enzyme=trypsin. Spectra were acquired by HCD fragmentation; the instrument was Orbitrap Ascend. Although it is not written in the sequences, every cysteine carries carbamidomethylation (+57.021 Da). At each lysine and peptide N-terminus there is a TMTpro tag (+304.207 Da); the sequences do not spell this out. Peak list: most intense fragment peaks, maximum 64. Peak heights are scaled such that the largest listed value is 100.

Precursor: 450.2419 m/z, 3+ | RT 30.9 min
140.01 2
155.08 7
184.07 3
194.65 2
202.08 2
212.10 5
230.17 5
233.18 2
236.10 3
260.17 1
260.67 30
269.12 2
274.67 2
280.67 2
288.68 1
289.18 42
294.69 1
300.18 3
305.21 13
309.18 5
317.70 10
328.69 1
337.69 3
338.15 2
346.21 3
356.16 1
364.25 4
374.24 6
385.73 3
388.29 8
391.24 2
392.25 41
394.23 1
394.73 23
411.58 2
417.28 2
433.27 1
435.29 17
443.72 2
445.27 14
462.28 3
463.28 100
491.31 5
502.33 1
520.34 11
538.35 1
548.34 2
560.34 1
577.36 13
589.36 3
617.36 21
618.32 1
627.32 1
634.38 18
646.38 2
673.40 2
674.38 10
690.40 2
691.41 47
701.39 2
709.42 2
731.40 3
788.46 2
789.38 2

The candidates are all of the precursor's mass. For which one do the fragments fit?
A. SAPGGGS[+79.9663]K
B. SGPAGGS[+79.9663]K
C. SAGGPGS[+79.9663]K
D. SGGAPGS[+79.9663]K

SAPGGGS[+79.9663]K (A). b and y ions matched in the spectrum: 9 for A, 5 for B, 6 for C and 4 for D.

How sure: almost certain
What each peak is:
155.08: internal PG
212.10: internal PGG
260.67: y2-H3PO4 2+
269.12: internal PGGG
289.18: y3-H3PO4 2+
305.21: cleaved tag
317.70: y4-H3PO4 2+
346.21: y5-H3PO4 2+
364.25: a1
392.25: b1
394.73: y6-H3PO4 2+
435.29: a2
443.72: y6 2+
445.27: b2-H2O
463.28: b2
520.34: y2-H3PO4
560.34: b3
577.36: y3-H3PO4
589.36: a4
617.36: b4
618.32: y2
634.38: y4-H3PO4
646.38: a5
674.38: b5
691.41: y5-H3PO4
731.40: b6
788.46: y6-H3PO4
789.38: y5